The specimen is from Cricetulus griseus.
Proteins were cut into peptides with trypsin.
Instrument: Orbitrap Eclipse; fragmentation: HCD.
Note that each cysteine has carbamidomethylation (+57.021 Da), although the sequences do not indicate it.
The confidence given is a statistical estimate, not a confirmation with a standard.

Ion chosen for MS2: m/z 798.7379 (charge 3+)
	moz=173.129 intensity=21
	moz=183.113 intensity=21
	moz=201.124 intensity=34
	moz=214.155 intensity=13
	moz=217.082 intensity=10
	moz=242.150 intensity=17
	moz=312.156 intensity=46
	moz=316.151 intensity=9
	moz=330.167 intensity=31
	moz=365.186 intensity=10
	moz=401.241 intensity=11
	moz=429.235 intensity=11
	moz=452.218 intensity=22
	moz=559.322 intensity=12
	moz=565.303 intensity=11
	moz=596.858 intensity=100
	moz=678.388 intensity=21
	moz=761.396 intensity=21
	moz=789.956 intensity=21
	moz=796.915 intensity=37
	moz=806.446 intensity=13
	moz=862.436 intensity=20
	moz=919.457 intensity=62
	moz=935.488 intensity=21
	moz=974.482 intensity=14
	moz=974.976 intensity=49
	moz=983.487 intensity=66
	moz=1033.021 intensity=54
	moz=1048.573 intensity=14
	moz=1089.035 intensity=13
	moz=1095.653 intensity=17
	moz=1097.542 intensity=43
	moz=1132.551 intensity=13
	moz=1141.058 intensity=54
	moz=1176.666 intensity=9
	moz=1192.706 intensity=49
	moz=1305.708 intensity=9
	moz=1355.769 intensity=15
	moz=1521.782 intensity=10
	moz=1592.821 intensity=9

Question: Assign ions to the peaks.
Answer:
173.129: a2
183.113: b2-H2O
201.124: b2
217.082: internal SE
312.156: b3-H2O
316.151: internal SEV
330.167: b3
365.186: y3
401.241: a4
429.235: b4
452.218: y4
565.303: y5
678.388: y6
761.396: y13 2+
796.915: y14 2+
806.446: y7
862.436: y15 2+
919.457: y16 2+
935.488: y8
974.482: y17-H2O 2+
974.976: y17-NH3 2+
983.487: y17 2+
1033.021: y18 2+
1048.573: y9
1089.035: y19-NH3 2+
1097.542: y19 2+
1132.551: y20-NH3 2+
1141.058: y20 2+
1176.666: y10
1305.708: y11
1521.782: y13
1592.821: y14

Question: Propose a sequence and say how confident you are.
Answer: LSEVQNMASEEKLEQLLSSMK
Chance of being right: 99%
Looks chimeric with: QIYPPINVLPSLSR, charge 2, m/z 798.96; its peaks: b2 242.150, y5 559.322, y10 1095.653, y11 1192.706, y12 1355.769